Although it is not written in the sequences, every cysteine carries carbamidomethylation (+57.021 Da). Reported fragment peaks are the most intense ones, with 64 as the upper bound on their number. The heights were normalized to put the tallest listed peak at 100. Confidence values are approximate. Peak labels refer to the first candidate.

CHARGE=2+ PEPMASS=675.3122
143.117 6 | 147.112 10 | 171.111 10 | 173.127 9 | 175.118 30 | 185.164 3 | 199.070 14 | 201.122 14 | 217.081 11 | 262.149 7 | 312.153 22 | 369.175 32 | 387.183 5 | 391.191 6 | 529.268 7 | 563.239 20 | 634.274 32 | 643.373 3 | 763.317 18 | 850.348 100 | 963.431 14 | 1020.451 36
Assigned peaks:
internal LG-CO	143.117
internal LG	171.111
internal SL-CO	173.127
y1	175.118
b2-H2O	199.070
internal SL	201.122
b2	217.081
y2	262.149
b3-H2O	312.153
b4-H2O	369.175
b4	387.183
y3	391.191
y5	563.239
y6	634.274
y7	763.317
y8	850.348
y9	963.431
y10	1020.451
Top hit: ESLGLSEAGDESR (firm)
Modified residues: none
Chemical formula: C53H88N16O25
Explained intensity: 95%
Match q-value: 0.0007
Precursor neutral mass: 1348.610 Da
Residues whose order the peaks leave open: E1-S2, G9-D10

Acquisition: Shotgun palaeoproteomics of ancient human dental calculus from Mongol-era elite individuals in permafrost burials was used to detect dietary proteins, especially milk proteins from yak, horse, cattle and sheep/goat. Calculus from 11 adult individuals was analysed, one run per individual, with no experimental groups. The sample: organism: Homo sapiens; material: dental calculus (archaeological); extract: SP3 protein extraction, trypsin digest. Cleavage enzyme: trypsin.